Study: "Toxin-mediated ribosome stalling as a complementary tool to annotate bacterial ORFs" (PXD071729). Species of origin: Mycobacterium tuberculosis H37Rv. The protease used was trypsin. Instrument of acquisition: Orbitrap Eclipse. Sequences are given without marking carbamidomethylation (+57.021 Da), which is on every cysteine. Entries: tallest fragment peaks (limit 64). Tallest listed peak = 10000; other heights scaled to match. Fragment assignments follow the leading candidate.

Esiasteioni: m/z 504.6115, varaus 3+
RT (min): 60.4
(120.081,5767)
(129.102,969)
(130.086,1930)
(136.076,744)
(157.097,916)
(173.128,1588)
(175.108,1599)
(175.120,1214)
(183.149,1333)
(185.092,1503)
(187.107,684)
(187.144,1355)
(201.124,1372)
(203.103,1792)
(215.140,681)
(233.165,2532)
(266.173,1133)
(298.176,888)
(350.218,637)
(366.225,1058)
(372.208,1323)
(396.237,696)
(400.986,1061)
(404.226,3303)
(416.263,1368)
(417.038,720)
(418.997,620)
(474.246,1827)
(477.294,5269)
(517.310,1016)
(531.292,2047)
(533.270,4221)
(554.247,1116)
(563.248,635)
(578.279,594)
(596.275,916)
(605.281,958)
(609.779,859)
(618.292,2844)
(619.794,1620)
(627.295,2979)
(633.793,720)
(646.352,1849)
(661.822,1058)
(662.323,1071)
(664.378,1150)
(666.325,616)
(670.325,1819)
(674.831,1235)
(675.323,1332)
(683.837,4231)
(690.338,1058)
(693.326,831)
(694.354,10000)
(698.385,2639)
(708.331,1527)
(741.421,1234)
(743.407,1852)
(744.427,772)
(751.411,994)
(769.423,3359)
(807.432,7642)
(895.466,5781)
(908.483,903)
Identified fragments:
ion	m/z
y1+	175.12
y7++	372.21
y4+	404.23
y5+	533.27
y6+	646.35
b6+	698.39
y7+	743.41
b7-H2O+	751.41
b7+	769.42
Matches: {"LRELGEAPLEATGR": "very likely"}
Mods: none
Formula: C64H110N20O22
Mass error: +1.5 ppm
Intensity explained: 17%
Bond coverage: 6 of 13
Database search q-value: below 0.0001
Protein match: ESX-5 secretion system protein EccD5 (eccD5, P9WNP9)
Organism: Mycobacterium tuberculosis
Precursor neutral mass: 1510.813 Da
Likely also present: TTIYDQLR (2+, m/z 505.27): b2+ 203.10, y3+ 416.26, y4+ 531.29, y5+ 694.35, y7+ 908.48